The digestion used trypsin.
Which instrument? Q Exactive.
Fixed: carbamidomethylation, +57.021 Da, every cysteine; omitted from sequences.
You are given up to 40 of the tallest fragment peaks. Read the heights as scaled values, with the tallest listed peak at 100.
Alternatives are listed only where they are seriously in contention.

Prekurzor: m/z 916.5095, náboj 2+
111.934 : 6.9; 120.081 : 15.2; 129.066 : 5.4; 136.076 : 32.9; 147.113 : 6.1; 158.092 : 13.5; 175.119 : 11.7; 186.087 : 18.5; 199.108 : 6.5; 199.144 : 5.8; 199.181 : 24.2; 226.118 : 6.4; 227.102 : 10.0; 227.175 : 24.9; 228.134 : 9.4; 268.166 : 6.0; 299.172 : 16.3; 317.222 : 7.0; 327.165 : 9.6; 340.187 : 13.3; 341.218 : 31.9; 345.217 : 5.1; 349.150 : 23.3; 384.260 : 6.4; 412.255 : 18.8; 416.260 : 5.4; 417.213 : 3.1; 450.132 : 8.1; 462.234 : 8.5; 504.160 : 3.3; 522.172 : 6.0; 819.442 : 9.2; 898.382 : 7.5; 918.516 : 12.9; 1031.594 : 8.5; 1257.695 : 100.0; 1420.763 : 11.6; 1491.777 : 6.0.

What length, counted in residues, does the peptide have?
The peptide has 15 residues.

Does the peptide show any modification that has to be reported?
No modification to report.

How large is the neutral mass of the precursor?
Result 1831.004 Da; calc: (m/z − 1.00728) × 2.

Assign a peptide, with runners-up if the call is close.
LINAYPEIVQQFLQR
Confidence in the match: 99%
Alternatives: none

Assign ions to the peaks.
1257.695 [y10]; 136.076 [immonium Y]; 341.218 [b3]; 227.175 [b2]; 199.181 [a2]; 349.150 [int. NAY]; 412.255 [b4]; 186.087 [int. NA]; 299.172 [int. INA]; 120.081 [immonium F]; 158.092 [y1-NH3]; 340.187 [int. PEI]; 918.516 [y7]; 175.119 [y1]; 1420.763 [y11]; 227.102 [int. PE]; 228.134 [int. IN]; 819.442 [y6]; 462.234 [int. INAY]; 1031.594 [y8]; 199.108 [int. PE-CO]; 384.260 [a4]; 1491.777 [y12]; 416.260 [y3]

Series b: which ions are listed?
b2, b3 and b4.

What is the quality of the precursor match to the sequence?
The error is +2.9 ppm, given a calculated m/z of 916.5069.

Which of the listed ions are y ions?
y1, y3, y6, y7, y8, y10, y11 and y12.